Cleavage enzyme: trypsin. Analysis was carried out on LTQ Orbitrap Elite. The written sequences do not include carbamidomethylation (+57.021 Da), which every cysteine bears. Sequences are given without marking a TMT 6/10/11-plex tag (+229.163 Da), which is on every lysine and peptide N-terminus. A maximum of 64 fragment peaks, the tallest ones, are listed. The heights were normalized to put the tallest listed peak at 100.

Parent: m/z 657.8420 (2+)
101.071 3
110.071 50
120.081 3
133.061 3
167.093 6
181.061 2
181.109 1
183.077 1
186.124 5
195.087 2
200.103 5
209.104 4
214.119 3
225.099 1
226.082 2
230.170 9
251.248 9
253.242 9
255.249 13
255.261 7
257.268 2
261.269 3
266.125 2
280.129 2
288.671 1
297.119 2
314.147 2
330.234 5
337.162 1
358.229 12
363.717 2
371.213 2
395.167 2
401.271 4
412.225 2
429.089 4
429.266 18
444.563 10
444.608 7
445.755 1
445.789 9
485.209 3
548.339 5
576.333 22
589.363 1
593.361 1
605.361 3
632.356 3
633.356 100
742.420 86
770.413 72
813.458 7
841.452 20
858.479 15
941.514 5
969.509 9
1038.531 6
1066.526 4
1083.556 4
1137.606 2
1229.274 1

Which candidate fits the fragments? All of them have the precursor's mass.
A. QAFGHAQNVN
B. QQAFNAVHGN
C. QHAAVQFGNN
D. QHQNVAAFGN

A, which is QAFGHAQNVN.

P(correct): 99%
Peak assignments: 133.06 y1, 358.23 b1, 429.27 b2, 576.33 b3, 633.36 b4, 770.41 b5, 841.45 b6, 969.51 b7, 1083.56 b8, 214.12 y2-H2O, 412.23 b6-H2O(2+), 1066.53 b8-NH3, 330.23 a1, 401.27 a2, 548.34 a3, 605.36 a4, 742.42 a5, 813.46 a6, 941.51 a7, 167.09 int(GH-CO), 181.11 int(HA-CO), 195.09 int(GH), 200.10 int(AQ), 209.10 int(HA), 266.13 int(GHA), 314.15 int(AQN), 337.16 int(HAQ), 101.07 imm. Q, 110.07 imm. H, 120.08 imm. F, 230.17 tag ion